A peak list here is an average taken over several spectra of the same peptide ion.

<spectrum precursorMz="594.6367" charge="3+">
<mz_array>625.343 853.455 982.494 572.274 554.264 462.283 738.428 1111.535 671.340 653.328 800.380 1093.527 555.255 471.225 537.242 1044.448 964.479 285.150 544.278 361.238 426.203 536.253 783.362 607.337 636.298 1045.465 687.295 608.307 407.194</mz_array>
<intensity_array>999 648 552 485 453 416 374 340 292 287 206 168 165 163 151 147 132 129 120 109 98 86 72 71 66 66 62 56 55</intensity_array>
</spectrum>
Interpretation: QGVWTVEEDLYTTLK
Reliability: confident, 99%
Chemical formula: C81H124N18O27; Calculated mass: 1780.8883 Da; Bond coverage: 10 of 14; Order not fixed by the main ion series: Q1-V3, T13-K15
Interpreted peaks:
y3: 361.238
y4: 462.283
y5: 625.343
y6: 738.428
y7: 853.455
y8: 982.494
y9: 1111.535
b3: 285.150
b4: 471.225
b5: 572.274
b6: 671.340
b7: 800.380
b9: 1044.448
y5-H2O: 607.337
y8-H2O: 964.479
y9-H2O: 1093.527
b5-H2O: 554.264
b6-H2O: 653.328
b7-NH3: 783.362
a5: 544.278
b9 isotope: 1045.465

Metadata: The sample analysed here came from Zea mays. The experiment used CID for fragmentation.